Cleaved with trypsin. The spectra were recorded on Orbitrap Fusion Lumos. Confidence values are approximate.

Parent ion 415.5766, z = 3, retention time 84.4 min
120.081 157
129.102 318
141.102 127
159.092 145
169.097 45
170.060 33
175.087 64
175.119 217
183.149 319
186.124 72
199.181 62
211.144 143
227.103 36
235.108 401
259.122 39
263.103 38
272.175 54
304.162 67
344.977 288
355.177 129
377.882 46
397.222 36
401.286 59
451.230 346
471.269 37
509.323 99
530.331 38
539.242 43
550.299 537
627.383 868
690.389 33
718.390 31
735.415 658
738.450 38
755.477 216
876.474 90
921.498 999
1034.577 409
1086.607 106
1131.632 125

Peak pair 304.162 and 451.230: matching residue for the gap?
For a gap of 147.068, the match is phenylalanine (F), with residue mass 147.068.

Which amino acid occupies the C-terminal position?
Arginine, symbol R.

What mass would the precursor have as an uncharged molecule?
1243.708 Da; that is (m/z − 1.00728) times 3.

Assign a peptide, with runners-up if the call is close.
LPLWK[+57.0215]VFER
Certainty: strong

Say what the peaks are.
mz,ion
120.081,Imm-F
159.092,Imm-W
175.119,y1
183.149,a2
211.144,b2
304.162,y2
377.882,y8^3+
397.222,int(PLW)
451.230,y3
471.269,int(WK[+57.0215]V)
550.299,y4
718.390,y5-17
735.415,y5
921.498,y6
1034.577,y7
1131.632,y8